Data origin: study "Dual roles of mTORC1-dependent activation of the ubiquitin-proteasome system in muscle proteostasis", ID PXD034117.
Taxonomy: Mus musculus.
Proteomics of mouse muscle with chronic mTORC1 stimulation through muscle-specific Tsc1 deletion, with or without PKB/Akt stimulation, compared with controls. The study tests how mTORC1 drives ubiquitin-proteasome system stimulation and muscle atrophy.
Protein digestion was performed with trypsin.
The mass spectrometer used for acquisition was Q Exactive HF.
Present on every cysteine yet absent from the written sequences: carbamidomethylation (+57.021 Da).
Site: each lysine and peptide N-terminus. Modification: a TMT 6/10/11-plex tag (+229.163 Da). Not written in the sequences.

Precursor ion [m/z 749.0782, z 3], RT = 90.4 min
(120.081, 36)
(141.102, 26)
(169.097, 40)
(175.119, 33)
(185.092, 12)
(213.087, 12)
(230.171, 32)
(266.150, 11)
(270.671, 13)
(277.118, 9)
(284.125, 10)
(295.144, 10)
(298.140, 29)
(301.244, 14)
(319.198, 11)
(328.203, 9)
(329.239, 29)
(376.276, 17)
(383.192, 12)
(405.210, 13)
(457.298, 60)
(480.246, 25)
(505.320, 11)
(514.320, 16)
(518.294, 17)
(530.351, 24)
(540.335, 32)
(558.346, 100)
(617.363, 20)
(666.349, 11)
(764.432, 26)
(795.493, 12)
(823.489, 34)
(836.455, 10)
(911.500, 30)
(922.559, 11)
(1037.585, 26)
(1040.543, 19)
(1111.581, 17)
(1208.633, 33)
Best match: VQTPPAVDPAEFFVLTER (prob. 99%)
Modifications: only the fixed ones
Theoretical neutral mass: 2244.1993 Da
Intensity explained: 89%
Backbone bonds with an ion: 14 of 17
Protein match: Small ribosomal subunit protein mS26 (Mrps26, Q80ZS3)
Residues: 42-59
Species: Mus musculus
Observed mass: 2244.213 Da
Residues whose order the peaks leave open: P4-A6, T16-E17
Identified fragments:
(120.081, 36) immonium F
(141.102, 26) int. PA-CO
(169.097, 40) int. PA
(175.119, 33) y1
(185.092, 12) int. DP-CO
(213.087, 12) int. DP
(230.171, 32) intact tag
(266.150, 11) int. PPA
(270.671, 13) unassigned
(277.118, 9) int. EF
(284.125, 10) int. DPA
(295.144, 10) int. FF
(298.140, 29) int. PAE
(301.244, 14) a1
(319.198, 11) unassigned
(328.203, 9) unassigned
(329.239, 29) b1
(376.276, 17) unassigned
(383.192, 12) int. PAVD
(405.210, 13) y3
(457.298, 60) b2
(480.246, 25) int. PPAVD
(505.320, 11) unassigned
(514.320, 16) unassigned
(518.294, 17) y4
(530.351, 24) a3
(540.335, 32) b3-H2O
(558.346, 100) b3
(617.363, 20) y5
(666.349, 11) unassigned
(764.432, 26) y6
(795.493, 12) a6
(823.489, 34) b6
(836.455, 10) unassigned
(911.500, 30) y7
(922.559, 11) b7
(1037.585, 26) b8
(1040.543, 19) y8
(1111.581, 17) y9
(1208.633, 33) y10